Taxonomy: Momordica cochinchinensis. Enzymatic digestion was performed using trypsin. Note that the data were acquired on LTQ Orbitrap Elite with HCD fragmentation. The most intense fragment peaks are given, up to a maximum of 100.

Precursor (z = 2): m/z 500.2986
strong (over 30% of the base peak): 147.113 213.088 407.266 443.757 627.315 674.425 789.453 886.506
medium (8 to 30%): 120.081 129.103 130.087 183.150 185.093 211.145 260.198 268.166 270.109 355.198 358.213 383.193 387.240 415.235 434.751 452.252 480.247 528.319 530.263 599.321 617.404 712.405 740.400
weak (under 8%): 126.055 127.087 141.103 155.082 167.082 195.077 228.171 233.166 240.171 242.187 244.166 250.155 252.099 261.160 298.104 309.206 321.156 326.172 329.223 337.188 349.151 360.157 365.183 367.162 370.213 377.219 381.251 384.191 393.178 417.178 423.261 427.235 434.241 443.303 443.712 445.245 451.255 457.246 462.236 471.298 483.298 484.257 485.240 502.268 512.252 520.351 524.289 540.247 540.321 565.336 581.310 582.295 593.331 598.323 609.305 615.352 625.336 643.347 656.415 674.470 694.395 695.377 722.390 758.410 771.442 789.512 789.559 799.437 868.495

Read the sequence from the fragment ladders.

With a charge of 2+, the precursor at m/z 500.2986 amounts to 998.583 Da as a neutral molecule.

y series, reading in from the C-terminus, initial value water plus a proton (19.018):
y1 147.113: +128.095 = K
y2 260.198: +113.085 = L/I
y3 407.266: +147.068 = F
y4 520.351: +113.085 = L/I
y5 617.404: +97.053 = P
y6 674.425: +57.021 = G
y7 789.453: +115.028 = D
y8 886.506: +97.053 = P
Last y ion to MH+: 113.08 = L/I

b ladder, read from the N-terminal end, beginning with a proton (1.007):
b2 211.145: +210.138 = tentatively L/I + P, order unknown
b3 326.172: +115.027 = D
b4 383.193: +57.021 = G
b5 480.247: +97.054 = P
b6 593.331: +113.084 = L/I
b7 740.400: +147.069 = F
Delta mass, final b ion to full peptide (MH+ minus water): 241.18 = tentatively K + L/I, order unknown

The peptide that matches is LPDGPIFLK, with a calculated mass of 998.580 Da. Caveat: nothing in these steps tells L from I.

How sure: 0.99
Fragment annotation: 147.113 y1, 260.198 y2, 407.266 y3, 520.351 y4, 617.404 y5, 309.206 y5^2+, 674.425 y6, 789.453 y7, 886.506 y8, 443.757 y8^2+, 211.145 b2, 326.172 b3, 383.193 b4, 480.247 b5, 593.331 b6, 740.400 b7, 129.103 y1-H2O, 130.087 y1-NH3, 242.187 y2-H2O, 771.442 y7-H2O, 868.495 y8-H2O, 434.751 y8-H2O^2+, 365.183 b4-H2O, 462.236 b5-H2O, 722.390 b7-H2O, 183.150 a2, 355.198 a4, 452.252 a5, 565.336 a6, 712.405 a7, 127.087 internal GP-CO, 155.082 internal GP, 185.093 internal PD-CO, 213.088 internal PD, 233.166 internal IF-CO, 261.160 internal IF, 268.166 internal GPI, 270.109 internal PDG, 358.213 internal PIF, 367.162 internal PDGP, 415.235 internal GPIF, 471.298 internal PIFL, 627.315 internal PDGPIF, 120.081 Imm-F